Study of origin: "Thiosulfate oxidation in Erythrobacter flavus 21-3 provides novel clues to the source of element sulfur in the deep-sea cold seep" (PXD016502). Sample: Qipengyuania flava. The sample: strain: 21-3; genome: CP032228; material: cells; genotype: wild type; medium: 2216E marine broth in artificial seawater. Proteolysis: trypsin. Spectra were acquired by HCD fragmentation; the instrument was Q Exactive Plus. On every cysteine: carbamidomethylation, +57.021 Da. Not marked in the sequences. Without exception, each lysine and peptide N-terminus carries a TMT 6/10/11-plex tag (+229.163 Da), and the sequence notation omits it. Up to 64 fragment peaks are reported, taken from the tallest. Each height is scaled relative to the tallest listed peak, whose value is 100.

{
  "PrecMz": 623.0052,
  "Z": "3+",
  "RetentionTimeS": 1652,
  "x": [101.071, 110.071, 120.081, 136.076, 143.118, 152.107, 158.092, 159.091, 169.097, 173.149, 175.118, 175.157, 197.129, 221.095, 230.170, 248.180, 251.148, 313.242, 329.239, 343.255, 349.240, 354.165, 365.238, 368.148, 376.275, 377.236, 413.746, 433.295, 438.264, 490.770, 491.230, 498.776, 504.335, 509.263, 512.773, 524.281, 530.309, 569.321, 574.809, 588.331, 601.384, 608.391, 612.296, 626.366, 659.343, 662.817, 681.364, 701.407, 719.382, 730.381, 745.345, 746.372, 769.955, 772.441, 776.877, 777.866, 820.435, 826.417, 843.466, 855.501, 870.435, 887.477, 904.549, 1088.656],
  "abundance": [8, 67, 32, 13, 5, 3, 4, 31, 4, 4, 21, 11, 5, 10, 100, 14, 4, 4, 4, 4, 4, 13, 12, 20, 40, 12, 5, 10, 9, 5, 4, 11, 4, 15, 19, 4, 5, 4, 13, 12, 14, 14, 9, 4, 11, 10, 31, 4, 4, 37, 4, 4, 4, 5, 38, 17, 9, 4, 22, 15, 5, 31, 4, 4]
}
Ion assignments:
175.12 → y(1)
659.34 → y(6)
730.38 → y(7)
843.47 → y(8)
490.77 → y(9)²⁺
377.24 → b(1)
588.33 → b(4)
701.41 → b(5)
887.48 → b(7)
512.77 → b(8)²⁺
569.32 → b(9)²⁺
158.09 → y(1)-NH3
349.24 → a(1)
101.07 → Imm-Q
110.07 → Imm-H
120.08 → Imm-F
230.17 → whole tag
Call: FPGGLADHLAEQLGGR
Reliability: 0.99
Modifications: only the fixed ones
Theoretical neutral mass: 1865.9951 Da
Cleavages seen: 8 of 15
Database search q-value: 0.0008
Protein match: DNA topoisomerase 4 subunit B (parE, A0A222EUF1)
Position in protein: 235-250
Residues whose order the peaks leave open: P2-G4, A6-D7, E11-G15